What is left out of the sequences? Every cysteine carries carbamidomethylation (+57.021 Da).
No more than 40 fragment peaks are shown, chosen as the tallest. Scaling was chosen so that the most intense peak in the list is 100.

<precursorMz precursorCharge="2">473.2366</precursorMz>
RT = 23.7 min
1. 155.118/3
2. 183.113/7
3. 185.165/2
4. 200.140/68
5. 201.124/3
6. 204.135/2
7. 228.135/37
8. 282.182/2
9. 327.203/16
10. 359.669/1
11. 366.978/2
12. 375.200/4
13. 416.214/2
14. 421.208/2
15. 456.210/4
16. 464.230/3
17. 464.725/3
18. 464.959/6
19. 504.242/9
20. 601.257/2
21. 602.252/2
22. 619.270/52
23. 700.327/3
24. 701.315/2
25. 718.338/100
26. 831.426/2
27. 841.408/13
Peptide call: NLVDQ(deam)GNGK (confidence 85%); NLVDQGN(deam)GK (confidence 10%)
Modifications: deamidation on Q5
Molecular formula: C38H64N12O16
Explained intensity: 87%
From protein: Cysteine dioxygenase type 1 (CDO1, Q16878)
Position in protein: 61-69
Species: Homo sapiens
Order taken from the database: G6-N7, G8-K9
Annotation, taking the likeliest candidate: y2 = 204.135; y4 = 375.200; y5 = 504.242; y6 = 619.270; y7 = 718.338; y7++ = 359.669; y8 = 831.426; y8++ = 416.214; b2 = 228.135; b3 = 327.203; y6-H2O = 601.257; y7-H2O = 700.327; y7-NH3 = 701.315; a2 = 200.140; prec-H2O++ = 464.230; prec-NH3++ = 464.725

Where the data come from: The analysed material came from Homo sapiens. enzyme=trypsin. Fragmentation method: HCD.